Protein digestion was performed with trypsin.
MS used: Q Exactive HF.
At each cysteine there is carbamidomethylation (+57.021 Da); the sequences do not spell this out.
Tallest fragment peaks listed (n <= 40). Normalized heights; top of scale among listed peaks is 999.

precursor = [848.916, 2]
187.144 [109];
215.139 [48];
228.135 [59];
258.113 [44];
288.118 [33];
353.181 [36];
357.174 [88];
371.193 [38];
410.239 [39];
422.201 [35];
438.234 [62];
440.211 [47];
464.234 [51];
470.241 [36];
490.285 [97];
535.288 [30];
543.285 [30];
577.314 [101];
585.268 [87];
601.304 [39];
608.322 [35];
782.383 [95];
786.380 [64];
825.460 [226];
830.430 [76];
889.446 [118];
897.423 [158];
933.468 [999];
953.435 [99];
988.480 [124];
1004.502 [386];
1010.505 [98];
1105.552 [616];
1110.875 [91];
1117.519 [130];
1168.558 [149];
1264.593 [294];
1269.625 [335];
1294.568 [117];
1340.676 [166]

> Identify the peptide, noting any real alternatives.
LNEATGTIDYETLEK, confident

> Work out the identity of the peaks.
- b2, 228.135
- b3, 357.174
- y7-H2O^2+, 440.211
- y4, 490.285
- y6, 782.383
- y7, 897.423
- y8, 1010.505
- y10, 1168.558
- y11, 1269.625
- y12, 1340.676
Apparently also in the isolation window: TISSTVTAPCVLDTTK/2 at m/z 847.44, with b2 215.139, y4 464.234, y8 933.468, y9 1004.502, y10 1105.552